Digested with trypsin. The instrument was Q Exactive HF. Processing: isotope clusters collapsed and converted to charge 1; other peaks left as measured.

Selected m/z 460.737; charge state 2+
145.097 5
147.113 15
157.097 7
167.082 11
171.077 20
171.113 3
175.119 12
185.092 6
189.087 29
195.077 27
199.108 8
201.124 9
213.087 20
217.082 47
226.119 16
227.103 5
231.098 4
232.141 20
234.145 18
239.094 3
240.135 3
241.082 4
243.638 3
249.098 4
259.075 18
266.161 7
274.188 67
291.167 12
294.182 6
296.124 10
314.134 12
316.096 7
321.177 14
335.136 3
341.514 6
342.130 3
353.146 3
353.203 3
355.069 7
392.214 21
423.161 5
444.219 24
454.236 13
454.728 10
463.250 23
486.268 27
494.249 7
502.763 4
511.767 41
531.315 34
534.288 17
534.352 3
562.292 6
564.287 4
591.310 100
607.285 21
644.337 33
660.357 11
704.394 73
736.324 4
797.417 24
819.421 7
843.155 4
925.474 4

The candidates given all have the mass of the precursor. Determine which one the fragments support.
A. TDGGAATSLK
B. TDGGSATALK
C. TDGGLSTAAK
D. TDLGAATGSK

(D)
The matched b and y ions number 4 for A, 4 for B, 4 for C and 10 for D.

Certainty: 99%
Matched peaks: 147.113 y1; 189.087 a2; 217.082 b2; 234.145 y2; 291.167 y3; 392.214 y4; 463.250 y5; 534.288 y6; 591.310 y7; 704.394 y8; 819.421 y9